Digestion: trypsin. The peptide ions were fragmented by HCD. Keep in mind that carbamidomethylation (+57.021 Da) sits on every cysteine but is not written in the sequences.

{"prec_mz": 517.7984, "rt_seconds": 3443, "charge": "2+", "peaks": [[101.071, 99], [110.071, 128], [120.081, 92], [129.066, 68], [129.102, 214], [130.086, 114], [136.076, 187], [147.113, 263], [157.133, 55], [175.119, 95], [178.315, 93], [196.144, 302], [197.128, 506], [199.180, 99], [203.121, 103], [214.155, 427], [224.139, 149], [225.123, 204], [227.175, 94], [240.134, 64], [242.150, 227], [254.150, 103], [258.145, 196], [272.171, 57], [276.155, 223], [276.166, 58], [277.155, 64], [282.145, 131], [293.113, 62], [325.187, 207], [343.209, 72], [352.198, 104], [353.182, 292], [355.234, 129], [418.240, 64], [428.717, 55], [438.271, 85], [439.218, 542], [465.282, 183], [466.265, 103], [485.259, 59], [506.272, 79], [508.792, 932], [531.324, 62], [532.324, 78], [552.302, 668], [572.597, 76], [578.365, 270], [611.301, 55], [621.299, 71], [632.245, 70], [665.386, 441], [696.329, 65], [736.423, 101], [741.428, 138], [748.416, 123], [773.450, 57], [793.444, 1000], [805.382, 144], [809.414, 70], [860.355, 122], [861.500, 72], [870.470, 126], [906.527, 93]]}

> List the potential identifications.
QLGAILYEK
Chance of being right: 99%

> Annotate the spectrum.
793.444: y7
508.792: p-H2O++
552.302: y4
439.218: y3
665.386: y5
214.155: a2
353.182: b4-NH3
578.365: b6-H2O
147.113: y1
242.150: b2
276.155: y2
129.102: y1-H2O
225.123: b2-NH3
258.145: y2-H2O
136.076: Y immonium
465.282: b5-H2O
224.139: b2-H2O
741.428: b7-H2O
282.145: b3-NH3
355.234: int(LGAI)
870.470: b8-H2O
130.086: y1-NH3
352.198: b4-H2O
466.265: b5-NH3
736.423: y6
199.180: int(IL-CO)
101.071: a1
227.175: int(IL)
906.527: y8
129.066: int(GA)
277.155: int(LY)
293.113: int(YE)